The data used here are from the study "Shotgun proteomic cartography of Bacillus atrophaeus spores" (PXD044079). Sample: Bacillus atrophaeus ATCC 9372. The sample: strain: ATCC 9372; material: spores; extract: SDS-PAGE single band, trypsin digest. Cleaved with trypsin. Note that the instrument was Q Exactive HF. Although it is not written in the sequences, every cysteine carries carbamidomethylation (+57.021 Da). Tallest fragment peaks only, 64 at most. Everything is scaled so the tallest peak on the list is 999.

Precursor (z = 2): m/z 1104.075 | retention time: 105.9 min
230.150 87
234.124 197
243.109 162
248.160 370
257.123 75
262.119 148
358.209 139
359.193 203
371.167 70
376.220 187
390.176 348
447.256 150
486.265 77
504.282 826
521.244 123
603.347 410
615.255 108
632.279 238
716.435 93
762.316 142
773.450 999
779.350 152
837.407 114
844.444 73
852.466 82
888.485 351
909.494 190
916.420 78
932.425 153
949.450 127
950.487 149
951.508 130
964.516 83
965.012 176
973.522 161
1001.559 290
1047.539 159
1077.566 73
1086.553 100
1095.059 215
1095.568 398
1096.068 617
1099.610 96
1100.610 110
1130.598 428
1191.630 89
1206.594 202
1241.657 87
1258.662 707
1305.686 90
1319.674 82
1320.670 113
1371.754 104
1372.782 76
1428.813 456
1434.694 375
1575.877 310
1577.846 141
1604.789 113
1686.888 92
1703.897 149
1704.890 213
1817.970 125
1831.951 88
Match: NFQNQFGLKEIDGLVGAQTK (99%)
Matched intensity: 82%
Backbone bonds with an ion: 16 of 19
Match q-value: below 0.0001
Protein: Spore cortex-lytic enzyme (BATR1942_09345, A0ABM5LYN7)
Position in protein: 75-94
Measured neutral mass: 2206.135 Da
Order not fixed by the main ion series: N1-F2, G7-L8, T19-K20
Identified fragments: 248.160 (y2), 376.220 (y3), 447.256 (y4), 504.282 (y5), 603.347 (y6), 716.435 (y7), 773.450 (y8), 888.485 (y9), 1001.559 (y10), 1130.598 (y11), 1428.813 (y14), 1575.877 (y15), 852.466 (y16(2+)), 1817.970 (y17), 909.494 (y17(2+)), 973.522 (y18(2+)), 262.119 (b2), 390.176 (b3), 632.279 (b5), 779.350 (b6), 949.450 (b8), 1077.566 (b9), 1206.594 (b10), 1319.674 (b11), 1434.694 (b12), 1604.789 (b14), 1703.897 (b15), 1831.951 (b17), 230.150 (y2-18), 358.209 (y3-18), 359.193 (y3-17), 486.265 (y5-18), 1241.657 (y12-17), 1686.888 (y16-17), 964.516 (y18-18(2+)), 965.012 (y18-17(2+)), 615.255 (b5-17), 762.316 (b6-17), 932.425 (b8-17), 234.124 (a2), 1095.059 (parent-18(2+)), 1095.568 (parent-17(2+)), 243.109 (int(QN)), 257.123 (int(GAQ)), 371.167 (int(QNQ)), 1096.068 (parent-17(2+) 13C), 1320.670 (b11 13C), 1704.890 (b15 13C)